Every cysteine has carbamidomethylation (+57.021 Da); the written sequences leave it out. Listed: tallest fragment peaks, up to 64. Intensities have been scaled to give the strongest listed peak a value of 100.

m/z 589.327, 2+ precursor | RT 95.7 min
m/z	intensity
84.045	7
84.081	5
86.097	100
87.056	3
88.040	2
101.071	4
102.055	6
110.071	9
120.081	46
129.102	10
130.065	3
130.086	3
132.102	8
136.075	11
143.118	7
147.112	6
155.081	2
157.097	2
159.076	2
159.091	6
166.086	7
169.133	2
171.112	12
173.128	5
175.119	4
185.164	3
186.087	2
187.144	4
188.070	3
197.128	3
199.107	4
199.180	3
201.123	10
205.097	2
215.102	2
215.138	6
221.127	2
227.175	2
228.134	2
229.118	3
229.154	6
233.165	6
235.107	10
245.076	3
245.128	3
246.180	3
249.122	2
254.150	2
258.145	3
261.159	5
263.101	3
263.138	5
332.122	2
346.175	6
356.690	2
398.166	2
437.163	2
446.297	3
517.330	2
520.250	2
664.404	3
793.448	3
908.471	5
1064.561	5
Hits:
* IGVDEFASLVK - 99%
Mods: none; Formula: C54H88N12O17; Calculated mass: 1176.6390 Da; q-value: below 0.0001; Organism: Danio rerio; Measured neutral mass: 1176.639 Da; Residues the ladder does not order: S8-L9
Annotated peaks:
84.045	imm E-H2O
84.081	imm K-NH3
86.097	imm L/I
88.040	imm D
102.055	imm E
120.081	imm F
129.102	y1-H2O
130.086	y1-NH3
143.118	a2
147.112	y1
157.097	internal-GV
159.076	internal-AS
171.112	b2
173.128	internal-SL-CO
201.123	internal-SL
215.102	internal-VD
229.154	y2-NH3
245.076	internal-DE
246.180	y2
446.297	y4
517.330	y5
664.404	y6
793.448	y7
908.471	y8
1064.561	y10

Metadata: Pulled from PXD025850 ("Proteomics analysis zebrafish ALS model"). The origin of the sample is Danio rerio. Recorded for this sample: material: whole larvae; time: 6 days post fertilization. The enzyme used for digestion was trypsin. Run on Q Exactive.